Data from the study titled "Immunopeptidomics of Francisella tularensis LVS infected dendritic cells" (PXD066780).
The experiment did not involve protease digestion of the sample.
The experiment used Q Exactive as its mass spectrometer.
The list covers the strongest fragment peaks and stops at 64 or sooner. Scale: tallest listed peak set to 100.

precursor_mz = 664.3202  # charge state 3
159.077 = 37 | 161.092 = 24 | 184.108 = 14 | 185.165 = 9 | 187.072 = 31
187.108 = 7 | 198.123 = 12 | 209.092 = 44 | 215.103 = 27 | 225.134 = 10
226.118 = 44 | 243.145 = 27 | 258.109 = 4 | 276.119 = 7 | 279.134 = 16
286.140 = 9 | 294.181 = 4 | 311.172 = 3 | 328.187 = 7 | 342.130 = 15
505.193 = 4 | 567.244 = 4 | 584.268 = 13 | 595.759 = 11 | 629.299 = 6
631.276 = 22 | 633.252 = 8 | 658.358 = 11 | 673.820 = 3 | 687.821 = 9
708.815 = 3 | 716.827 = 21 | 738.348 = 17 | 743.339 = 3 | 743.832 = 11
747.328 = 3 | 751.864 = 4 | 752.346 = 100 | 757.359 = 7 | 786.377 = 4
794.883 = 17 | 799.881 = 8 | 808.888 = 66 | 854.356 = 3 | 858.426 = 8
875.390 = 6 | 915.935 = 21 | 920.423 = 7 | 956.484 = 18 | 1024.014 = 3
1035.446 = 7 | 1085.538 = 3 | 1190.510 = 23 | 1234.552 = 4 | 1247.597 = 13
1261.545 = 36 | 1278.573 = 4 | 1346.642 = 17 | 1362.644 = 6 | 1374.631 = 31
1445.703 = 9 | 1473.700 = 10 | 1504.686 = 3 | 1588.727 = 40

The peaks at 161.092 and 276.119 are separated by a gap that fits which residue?
The gap comes to 115.027. The residue that fits is aspartate (D), residue mass 115.027.

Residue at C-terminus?
Alanine, i.e. A.

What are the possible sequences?
NKPEDYQGGRTGEAIVDAA (99%)

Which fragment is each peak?
752.346 [b14^2+], 808.888 [b15^2+], 226.118 [b2-17], 243.145 [b2], 161.092 [y2], 716.827 [b13^2+], 915.935 [b17^2+], 342.130 [internal PED], 584.268 [b5], 743.832 [b14-17^2+], 225.134 [b2-18], 286.140 [internal VDA], 633.252 [internal PEDYQ], 858.426 [b16^2+], 799.881 [b15-18^2+], 276.119 [y3], 328.187 [internal IVD], 875.390 [b7], 567.244 [b5-17], 258.109 [y3-18], 505.193 [internal PEDY], 743.339 [b14-18^2+], 747.328 [b6]

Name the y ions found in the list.
y2 and y3.

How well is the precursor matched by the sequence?
Calculation gives m/z 664.3203, hence an error of -0.2 ppm.

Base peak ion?
Peak m/z 752.346 -> b14^2+: the first 14 residues (NKPEDYQGGRTGEA), charge 2+.